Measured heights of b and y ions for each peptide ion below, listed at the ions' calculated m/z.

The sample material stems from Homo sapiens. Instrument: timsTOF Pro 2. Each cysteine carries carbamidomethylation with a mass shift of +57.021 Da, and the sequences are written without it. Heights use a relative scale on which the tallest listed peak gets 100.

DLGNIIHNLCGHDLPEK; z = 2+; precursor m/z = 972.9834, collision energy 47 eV
m/z: 1068.514; height: 45; assignment: y9 / m/z: 955.430; height: 34; assignment: y8 / m/z: 626.351; height: 91; assignment: b6 / m/z: 513.267; height: 100; assignment: b5 / m/z: 486.292; height: 58; assignment: y4 / m/z: 373.208; height: 51; assignment: y3

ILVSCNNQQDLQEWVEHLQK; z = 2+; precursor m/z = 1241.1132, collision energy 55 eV
m/z: 1068.547; height: 21; assignment: y8 / m/z: 1057.510; height: 42; assignment: b9 / m/z: 939.505; height: 23; assignment: y7 / m/z: 753.425; height: 22; assignment: y6 / m/z: 654.357; height: 46; assignment: y5 / m/z: 525.314; height: 63; assignment: y4 /
m/z: 413.276; height: 48; assignment: b4 / m/z: 388.255; height: 100; assignment: y3 / m/z: 275.171; height: 48; assignment: y2

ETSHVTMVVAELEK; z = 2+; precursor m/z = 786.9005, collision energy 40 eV
m/z: 1297.646; height: 37; assignment: b12 / m/z: 1184.562; height: 5; assignment: b11 / m/z: 1118.613; height: 43; assignment: y10 / m/z: 1055.519; height: 21; assignment: b10 / m/z: 1019.544; height: 37; assignment: y9 / m/z: 984.482; height: 24; assignment: b9 /
m/z: 918.496; height: 30; assignment: y8 / m/z: 885.413; height: 64; assignment: b8 / m/z: 787.456; height: 16; assignment: y7 / m/z: 786.345; height: 59; assignment: b7 / m/z: 688.388; height: 24; assignment: y6 / m/z: 655.305; height: 35; assignment: b6 /
m/z: 589.319; height: 57; assignment: y5 / m/z: 554.257; height: 98; assignment: b5 / m/z: 518.282; height: 38; assignment: y4 / m/z: 455.188; height: 100; assignment: b4 / m/z: 389.239; height: 41; assignment: y3

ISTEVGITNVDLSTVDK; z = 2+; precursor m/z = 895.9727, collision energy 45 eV
m/z: 1644.833; height: 23; assignment: b16 / m/z: 1360.732; height: 31; assignment: y13 / m/z: 1261.663; height: 57; assignment: y12 / m/z: 1242.658; height: 32; assignment: b12 / m/z: 1204.642; height: 11; assignment: y11 / m/z: 1129.573; height: 11; assignment: b11 /
m/z: 1091.558; height: 42; assignment: y10 / m/z: 990.510; height: 64; assignment: y9 / m/z: 876.467; height: 66; assignment: y8 / m/z: 777.399; height: 91; assignment: y7 / m/z: 700.388; height: 36; assignment: b7 / m/z: 662.372; height: 64; assignment: y6 /
m/z: 587.304; height: 81; assignment: b6 / m/z: 549.288; height: 60; assignment: y5 / m/z: 530.282; height: 65; assignment: b5 / m/z: 462.256; height: 55; assignment: y4 / m/z: 431.214; height: 100; assignment: b4 / m/z: 361.208; height: 43; assignment: y3 /
m/z: 262.140; height: 85; assignment: y2

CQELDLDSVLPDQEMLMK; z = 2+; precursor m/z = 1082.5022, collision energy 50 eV
m/z: 1405.670; height: 22; assignment: y12 / m/z: 1203.611; height: 74; assignment: y10 / m/z: 1173.546; height: 43; assignment: b10 / m/z: 1104.543; height: 26; assignment: y9 / m/z: 991.459; height: 100; assignment: y8 / m/z: 779.379; height: 77; assignment: y6 /
m/z: 759.334; height: 54; assignment: b6 / m/z: 646.250; height: 50; assignment: b5 / m/z: 531.223; height: 42; assignment: b4 / m/z: 418.139; height: 26; assignment: b3 / m/z: 391.237; height: 84; assignment: y3 / m/z: 289.096; height: 55; assignment: b2

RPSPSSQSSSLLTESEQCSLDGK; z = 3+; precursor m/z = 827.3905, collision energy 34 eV
m/z: 1366.615; height: 30; assignment: y12 / m/z: 1253.531; height: 20; assignment: y11 / m/z: 1152.484; height: 40; assignment: y10 / m/z: 1139.019; height: 31; assignment: b21++ / m/z: 1023.441; height: 23; assignment: y9 / m/z: 936.409; height: 29; assignment: y8 /
m/z: 827.401; height: 47; assignment: b8 / m/z: 827.385; height: 100; assignment: y15++ / m/z: 807.367; height: 99; assignment: y7 / m/z: 772.881; height: 45; assignment: b15++ / m/z: 740.353; height: 38; assignment: y13++ / m/z: 679.308; height: 12; assignment: y6 /
m/z: 627.269; height: 66; assignment: y11++ / m/z: 614.320; height: 57; assignment: b12++ / m/z: 557.778; height: 54; assignment: b11++

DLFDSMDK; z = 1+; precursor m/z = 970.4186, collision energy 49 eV
m/z: 855.392; height: 32; assignment: y7 / m/z: 824.313; height: 72; assignment: b7 / m/z: 742.308; height: 52; assignment: y6 / m/z: 709.286; height: 17; assignment: b6 / m/z: 595.239; height: 61; assignment: y5 / m/z: 578.246; height: 74; assignment: b5 /
m/z: 491.214; height: 88; assignment: b4 / m/z: 480.212; height: 62; assignment: y4 / m/z: 393.180; height: 100; assignment: y3

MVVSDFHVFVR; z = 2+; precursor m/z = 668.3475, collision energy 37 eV
m/z: 1204.647; height: 31; assignment: y10 / m/z: 1105.579; height: 100; assignment: y9 / m/z: 1006.510; height: 61; assignment: y8 / m/z: 919.478; height: 44; assignment: y7 / m/z: 915.439; height: 39; assignment: b8 / m/z: 816.371; height: 30; assignment: b7 /
m/z: 804.452; height: 51; assignment: y6 / m/z: 657.383; height: 49; assignment: y5 / m/z: 532.244; height: 42; assignment: b5 / m/z: 520.324; height: 89; assignment: y4 / m/z: 421.256; height: 54; assignment: y3 / m/z: 330.185; height: 33; assignment: b3

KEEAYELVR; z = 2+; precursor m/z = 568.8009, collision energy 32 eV
m/z: 1008.500; height: 100; assignment: y8 / m/z: 962.483; height: 16; assignment: b8 / m/z: 879.457; height: 90; assignment: y7 / m/z: 863.415; height: 23; assignment: b7 / m/z: 750.414; height: 67; assignment: y6 / m/z: 750.330; height: 47; assignment: b6 /
m/z: 679.377; height: 55; assignment: y5 / m/z: 621.288; height: 15; assignment: b5 / m/z: 516.314; height: 8; assignment: y4 / m/z: 458.225; height: 57; assignment: b4 / m/z: 387.271; height: 24; assignment: y3 / m/z: 387.187; height: 29; assignment: b3

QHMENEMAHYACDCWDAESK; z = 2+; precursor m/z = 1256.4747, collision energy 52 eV
m/z: 1617.588; height: 17; assignment: b13 / m/z: 1271.493; height: 31; assignment: b10 / m/z: 1241.456; height: 46; assignment: y10 / m/z: 1170.419; height: 31; assignment: y9 / m/z: 1108.430; height: 57; assignment: b9 / m/z: 971.371; height: 33; assignment: b8 /
m/z: 900.334; height: 51; assignment: b7 / m/z: 895.361; height: 100; assignment: y7 / m/z: 769.293; height: 71; assignment: b6 / m/z: 735.331; height: 43; assignment: y6 / m/z: 526.208; height: 36; assignment: b4 / m/z: 434.225; height: 67; assignment: y4

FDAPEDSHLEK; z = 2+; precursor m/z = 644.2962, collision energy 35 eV
m/z: 1141.480; height: 20; assignment: b10 / m/z: 1140.517; height: 65; assignment: y10 / m/z: 1025.490; height: 12; assignment: y9 / m/z: 954.453; height: 77; assignment: y8 / m/z: 857.400; height: 36; assignment: y7 / m/z: 728.357; height: 12; assignment: y6 /
m/z: 613.330; height: 49; assignment: y5 / m/z: 560.235; height: 68; assignment: b5 / m/z: 526.298; height: 36; assignment: y4 / m/z: 334.140; height: 38; assignment: b3 / m/z: 263.103; height: 100; assignment: b2

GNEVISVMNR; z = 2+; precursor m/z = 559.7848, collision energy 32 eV
m/z: 947.498; height: 20; assignment: y8 / m/z: 818.455; height: 21; assignment: y7 / m/z: 719.387; height: 100; assignment: y6 / m/z: 699.367; height: 13; assignment: b7 / m/z: 606.303; height: 75; assignment: y5 / m/z: 600.299; height: 13; assignment: b6 /
m/z: 519.271; height: 18; assignment: y4 / m/z: 513.267; height: 13; assignment: b5 / m/z: 420.202; height: 29; assignment: y3 / m/z: 400.183; height: 10; assignment: b4 / m/z: 301.114; height: 30; assignment: b3

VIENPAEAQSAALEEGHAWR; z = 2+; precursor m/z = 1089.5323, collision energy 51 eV
m/z: 1294.664; height: 76; assignment: b13 / m/z: 1139.559; height: 89; assignment: y10 / m/z: 884.401; height: 59; assignment: y7 / m/z: 824.415; height: 100; assignment: b8 / m/z: 755.358; height: 55; assignment: y6 / m/z: 753.378; height: 62; assignment: b7 /
m/z: 361.198; height: 63; assignment: y2 / m/z: 342.202; height: 62; assignment: b3